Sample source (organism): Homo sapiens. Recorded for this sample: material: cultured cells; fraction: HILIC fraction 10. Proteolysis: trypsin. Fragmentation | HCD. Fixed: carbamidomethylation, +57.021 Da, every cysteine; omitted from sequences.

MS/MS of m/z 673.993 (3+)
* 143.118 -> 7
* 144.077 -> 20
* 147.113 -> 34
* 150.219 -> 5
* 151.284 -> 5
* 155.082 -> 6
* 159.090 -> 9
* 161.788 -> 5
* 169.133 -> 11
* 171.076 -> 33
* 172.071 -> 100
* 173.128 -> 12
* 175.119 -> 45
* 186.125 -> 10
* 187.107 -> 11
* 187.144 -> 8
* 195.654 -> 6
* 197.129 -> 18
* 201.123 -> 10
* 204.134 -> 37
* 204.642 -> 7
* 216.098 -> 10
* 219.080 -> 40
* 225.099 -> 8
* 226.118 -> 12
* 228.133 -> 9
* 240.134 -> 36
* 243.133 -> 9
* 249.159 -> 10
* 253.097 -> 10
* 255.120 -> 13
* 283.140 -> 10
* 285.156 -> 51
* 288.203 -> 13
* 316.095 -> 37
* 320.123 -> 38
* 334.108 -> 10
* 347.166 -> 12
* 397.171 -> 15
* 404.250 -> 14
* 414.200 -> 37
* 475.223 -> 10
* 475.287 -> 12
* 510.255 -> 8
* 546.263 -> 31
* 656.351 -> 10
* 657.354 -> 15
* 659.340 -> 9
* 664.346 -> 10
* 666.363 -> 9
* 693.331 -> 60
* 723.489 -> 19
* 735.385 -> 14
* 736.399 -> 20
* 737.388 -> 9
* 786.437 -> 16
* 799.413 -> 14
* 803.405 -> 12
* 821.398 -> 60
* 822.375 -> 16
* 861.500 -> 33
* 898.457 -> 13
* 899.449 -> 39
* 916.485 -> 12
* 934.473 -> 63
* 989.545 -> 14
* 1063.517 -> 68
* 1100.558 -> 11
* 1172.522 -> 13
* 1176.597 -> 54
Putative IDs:
  [Carbamyl]-WICGRQIEIQFAQGDR (confidence 90%)
Chemical formula: C87H134N28O26S
Calculated monoisotopic mass: 2018.9745 Da
Matched intensity: 24%
Backbone bonds with an ion: 8 of 15
Taxon: Homo sapiens
Order taken from the database: W1-Q6, I9-Q10, G14-D15
Assignments:
mz,ion
159.090,imm(W)
175.119,y1
347.166,y3
475.223,y4
546.263,y5
693.331,y6
934.473,y8
1063.517,y9
1176.597,y10